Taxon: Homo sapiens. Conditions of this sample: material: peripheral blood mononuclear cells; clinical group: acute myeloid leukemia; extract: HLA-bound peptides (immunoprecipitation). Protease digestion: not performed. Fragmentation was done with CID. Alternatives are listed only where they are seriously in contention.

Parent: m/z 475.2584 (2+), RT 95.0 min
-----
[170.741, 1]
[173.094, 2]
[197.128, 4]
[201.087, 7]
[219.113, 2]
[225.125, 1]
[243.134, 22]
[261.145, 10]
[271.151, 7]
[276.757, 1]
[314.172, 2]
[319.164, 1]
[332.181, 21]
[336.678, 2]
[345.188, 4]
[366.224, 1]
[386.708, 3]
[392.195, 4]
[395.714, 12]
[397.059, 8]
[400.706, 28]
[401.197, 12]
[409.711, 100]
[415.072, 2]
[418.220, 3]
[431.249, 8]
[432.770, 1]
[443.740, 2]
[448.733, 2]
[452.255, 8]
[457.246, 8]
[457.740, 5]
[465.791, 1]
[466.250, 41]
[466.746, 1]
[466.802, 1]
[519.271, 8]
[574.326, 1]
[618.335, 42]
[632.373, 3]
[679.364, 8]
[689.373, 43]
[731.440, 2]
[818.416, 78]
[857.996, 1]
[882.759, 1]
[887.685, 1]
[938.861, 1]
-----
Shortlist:
  NRFTVAEL, 99%
Modified residues: none
Theoretical neutral mass: 948.5029 Da
Precursor mass error: -0.7 ppm
Cleavages seen: 6 of 7
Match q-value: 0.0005
Observed mass: 948.502 Da
Order not shown by the fragments: N1-R2
Fragment ions: internal AE-CO 173.09 | internal AE 201.09 | y2-H2O 243.13 | y2 261.15 | b2 271.15 | y3-H2O 314.17 | y3 332.18 | b6-NH3^2 336.68 | b6^2 345.19 | b7-H2O^2 400.71 | b3-NH3 401.20 | b7^2 409.71 | b3 418.22 | y4 431.25 | precursor-H2O^2 466.25 | precursor-NH3^2 466.75 | b4 519.27 | b5 618.34 | y6 679.36 | b6 689.37 | b7 818.42